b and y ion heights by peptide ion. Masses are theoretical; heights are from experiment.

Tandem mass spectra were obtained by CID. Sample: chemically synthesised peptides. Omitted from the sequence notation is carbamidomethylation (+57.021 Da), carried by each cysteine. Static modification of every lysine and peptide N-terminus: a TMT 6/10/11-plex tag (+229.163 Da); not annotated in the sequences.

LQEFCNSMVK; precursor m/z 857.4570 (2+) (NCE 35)
343.254  9 b1
376.276  19 y1
471.313  8 b2
475.344  8 y2
600.355  17 b3
606.385  6 y3
693.417  9 y4
747.424  10 b4
807.460  100 y5
907.455  5 b5
967.490  10 y6
1021.497  7 b6
1108.529  6 b7
1114.559  17 y7
1239.570  11 b8
1243.601  11 y8
1338.638  15 b9
1371.660  12 y9

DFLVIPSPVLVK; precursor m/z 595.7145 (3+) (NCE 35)
294.718  2 y3++
376.276  27 y1
392.778  31 y5++
475.344  72 y2
484.821  100 y7++
492.266  2 b2
541.363  9 y8++
588.428  13 y3
605.350  1 b3
647.439  3 y10++
687.497  3 y4
704.418  21 b4
784.549  6 y5
817.502  91 b5
871.581  1 y6
968.634  9 y7
1001.587  10 b7

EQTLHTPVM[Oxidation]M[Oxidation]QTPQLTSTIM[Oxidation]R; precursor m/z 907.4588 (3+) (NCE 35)
470.258  5 b6++
568.319  9 b8++
588.319  9 b3
623.318  18 y5
641.837  5 b9++
701.403  23 b4
715.354  14 b10++
719.855  5 y12++
724.366  14 y6
779.384  23 b11++
793.373  5 y13++
829.908  41 b12++
837.450  14 y7
838.462  59 b5
842.907  5 y14++
878.434  9 b13++
891.433  55 y15++
939.510  55 b6
941.957  27 y16++
965.508  5 y8
999.005  32 b15++
1010.487  5 y17++
1062.561  100 y9
1135.631  9 b8
1163.609  23 y10
1181.582  5 y20++
1200.111  5 b19++
1273.629  9 b20++
1282.666  9 b9
1291.667  9 y11
1438.703  9 y12
1585.738  5 y13
1658.808  5 b12

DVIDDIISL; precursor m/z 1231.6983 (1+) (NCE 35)
345.197  2 b1
444.266  7 b2
557.350  10 b3
672.377  38 b4
787.404  100 b5
788.440  5 y7
887.508  1 y8
900.488  88 b6
1013.572  92 b7
1100.604  78 b8

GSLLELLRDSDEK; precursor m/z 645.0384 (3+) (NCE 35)
374.224  2 b2
376.276  9 y1
487.308  10 b3
489.756  1 y6++
505.318  45 y2
546.298  1 y7++
556.355  9 b8++
600.392  7 b4
602.840  33 y8++
613.869  17 b9++
620.345  5 y3
657.385  1 b10++
667.362  1 y9++
707.377  11 y4
714.898  100 b11++
723.904  4 y10++
729.434  25 b5
779.420  10 b12++
780.446  4 y11++
822.404  11 y5
823.962  6 y12++
842.518  10 b6
955.603  3 b7

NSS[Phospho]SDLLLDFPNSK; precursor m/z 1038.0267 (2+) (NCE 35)
344.213  1 b1
376.276  21 y1
431.245  3 b2
463.308  5 y2
525.295  3 y7++
577.351  5 y3
581.837  1 y8++
598.244  3 b3
638.379  2 y9++
674.403  28 y4
685.276  4 b4
695.893  6 y10++
739.409  3 y11++
800.302  14 b5
821.472  100 y5
822.908  38 y12++
866.424  13 y13++
913.387  12 b6
936.499  37 y6
1026.471  6 b7
1049.583  16 y7
1139.555  19 b8
1162.667  12 y8
1254.582  41 b9
1275.751  25 y9
1390.778  3 y10
1401.650  8 b10
1477.810  10 y11
1699.778  3 b13
1731.840  3 y13

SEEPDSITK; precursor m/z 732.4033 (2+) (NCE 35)
317.202  8 b1
376.276  23 y1
445.263  4 y6++
446.245  31 b2
477.323  19 y2
574.306  3 y8++
575.287  62 b3
590.407  5 y3
672.340  13 b4
677.440  100 y4
787.367  91 b5
792.466  6 y5
874.399  8 b6
889.519  87 y6
987.483  14 b7
1018.562  20 y7
1088.531  13 b8
1147.604  9 y8